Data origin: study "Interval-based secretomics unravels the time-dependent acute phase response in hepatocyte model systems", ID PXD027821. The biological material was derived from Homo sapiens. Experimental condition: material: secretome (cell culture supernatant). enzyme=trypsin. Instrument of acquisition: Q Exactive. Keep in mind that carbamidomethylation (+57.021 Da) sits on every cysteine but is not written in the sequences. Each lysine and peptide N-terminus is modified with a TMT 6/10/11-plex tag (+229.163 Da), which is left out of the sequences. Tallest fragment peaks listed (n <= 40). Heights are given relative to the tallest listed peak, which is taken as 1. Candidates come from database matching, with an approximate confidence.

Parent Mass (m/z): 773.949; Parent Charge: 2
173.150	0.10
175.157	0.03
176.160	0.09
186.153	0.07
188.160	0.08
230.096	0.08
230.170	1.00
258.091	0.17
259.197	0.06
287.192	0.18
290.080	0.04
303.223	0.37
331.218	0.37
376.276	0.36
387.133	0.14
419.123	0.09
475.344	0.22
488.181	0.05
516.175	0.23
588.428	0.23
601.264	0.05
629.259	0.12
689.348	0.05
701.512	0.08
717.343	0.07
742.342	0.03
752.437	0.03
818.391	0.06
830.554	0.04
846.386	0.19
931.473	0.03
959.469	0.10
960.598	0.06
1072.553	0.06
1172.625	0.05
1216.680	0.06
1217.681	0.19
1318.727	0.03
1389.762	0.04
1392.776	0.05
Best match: TPCEEILVK (99%)
PTMs: only the fixed ones | Elemental formula: C63[13C]8H121N13[15N]2O20S | Share of listed intensity explained: 78% | Order not shown by the fragments: P2-E4
Peaks accounted for:
* 230.096 = int PC-CO
* 230.170 = intact tag
* 258.091 = int PC
* 290.080 = int CE
* 303.223 = a1
* 331.218 = b1
* 376.276 = y1
* 387.133 = int PCE
* 419.123 = int CEE
* 475.344 = y2
* 516.175 = int PCEE
* 588.428 = y3
* 629.259 = int PCEEI
* 689.348 = a4
* 701.512 = y4
* 717.343 = b4
* 742.342 = int PCEEIL
* 818.391 = a5
* 830.554 = y5
* 846.386 = b5
* 931.473 = a6
* 959.469 = b6
* 1072.553 = b7
* 1216.680 = y8